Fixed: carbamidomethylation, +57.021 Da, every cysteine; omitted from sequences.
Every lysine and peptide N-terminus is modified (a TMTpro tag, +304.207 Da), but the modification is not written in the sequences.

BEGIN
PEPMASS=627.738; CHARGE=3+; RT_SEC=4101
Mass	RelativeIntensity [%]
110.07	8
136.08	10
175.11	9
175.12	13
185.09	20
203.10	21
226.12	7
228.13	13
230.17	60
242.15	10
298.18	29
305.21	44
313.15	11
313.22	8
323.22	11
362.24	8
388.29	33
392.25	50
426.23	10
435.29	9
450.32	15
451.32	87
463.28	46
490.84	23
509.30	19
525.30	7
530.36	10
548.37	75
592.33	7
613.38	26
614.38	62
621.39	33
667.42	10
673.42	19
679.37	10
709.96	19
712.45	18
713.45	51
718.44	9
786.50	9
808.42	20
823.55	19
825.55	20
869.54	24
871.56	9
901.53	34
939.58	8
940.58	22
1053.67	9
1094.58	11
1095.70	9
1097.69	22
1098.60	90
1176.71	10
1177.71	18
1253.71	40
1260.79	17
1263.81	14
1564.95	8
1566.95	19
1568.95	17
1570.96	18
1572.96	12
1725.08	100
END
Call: SAPILDKPK
P(correct): 99%
Lower-ranked matches: nothing close
Monoisotopic mass: 1880.1917 Da
Explained intensity: 30%
Bonds covered: 7 of 8
Measured neutral mass: 1880.192 Da
Stretches of unproven order: P3-I4
Interpreted peaks:
* 305.21 = tag ion
* 392.25 = b1
* 435.29 = a2
* 451.32 = y1
* 463.28 = b2
* 490.84 = y3^2+
* 530.36 = y2-H2O
* 548.37 = y2
* 667.42 = b7^2+
* 673.42 = b4
* 709.96 = y7^2+
* 786.50 = b5
* 871.56 = internal PILDK
* 901.53 = b6
* 1095.70 = y4

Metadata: Taxonomy: Mus musculus. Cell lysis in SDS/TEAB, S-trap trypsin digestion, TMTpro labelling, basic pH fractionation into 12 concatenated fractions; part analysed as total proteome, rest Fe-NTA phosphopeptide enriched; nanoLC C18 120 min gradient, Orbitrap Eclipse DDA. Conditions of this sample: material: chondrocytes; extract: total protein (unenriched); fraction: 04. Protein digestion was performed with trypsin.